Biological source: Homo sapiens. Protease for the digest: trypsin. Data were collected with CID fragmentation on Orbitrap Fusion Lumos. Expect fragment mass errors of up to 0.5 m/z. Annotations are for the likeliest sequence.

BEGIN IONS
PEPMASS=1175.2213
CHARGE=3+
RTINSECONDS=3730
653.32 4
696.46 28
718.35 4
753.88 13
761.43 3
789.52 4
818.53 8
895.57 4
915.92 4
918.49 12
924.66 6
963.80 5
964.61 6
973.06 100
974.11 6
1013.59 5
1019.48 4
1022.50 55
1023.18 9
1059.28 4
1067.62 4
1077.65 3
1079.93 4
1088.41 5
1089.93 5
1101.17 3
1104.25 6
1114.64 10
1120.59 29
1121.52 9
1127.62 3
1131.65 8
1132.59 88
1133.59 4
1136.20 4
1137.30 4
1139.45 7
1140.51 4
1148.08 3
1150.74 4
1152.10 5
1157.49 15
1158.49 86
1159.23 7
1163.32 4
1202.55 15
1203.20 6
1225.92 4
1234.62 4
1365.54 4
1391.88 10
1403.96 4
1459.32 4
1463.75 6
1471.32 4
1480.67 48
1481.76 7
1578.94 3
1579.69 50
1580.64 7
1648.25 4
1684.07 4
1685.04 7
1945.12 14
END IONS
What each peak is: 696.46 y9++, 718.35 b5, 753.88 y10++, 789.52 b6, 818.53 y6, 918.49 b7, 924.66 y13++, 973.06 y14++, 1013.59 y15-H2O++, 1022.50 y15++, 1120.59 b9, 1121.52 b9 isotope, 1202.55 y18++, 1234.62 b10, 1365.54 b11, 1391.88 y9, 1403.96 y22++, 1463.75 b12-NH3, 1480.67 b12, 1481.76 b12 isotope, 1579.69 b13, 1580.64 b13 isotope, 1945.12 y14
Peptide: [TMT6plex]-GSSEQAESDNMDVPPEDDSK[TMT6plex]EGAGEQK[TMT6plex] (secure)
PTMs: a TMT 6/10/11-plex tag on the N-terminus, a TMT 6/10/11-plex tag on K20 and a TMT 6/10/11-plex tag on K27; Monoisotopic mass: 3522.6513 Da; Precursor error: -2.6 ppm; Share of listed intensity explained: 54%; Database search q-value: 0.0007; Species: Homo sapiens; Measured neutral mass: 3522.642 Da; Order not shown by the fragments: G1-Q5, S8-D9, P15-D17, S19-E21, G22-K27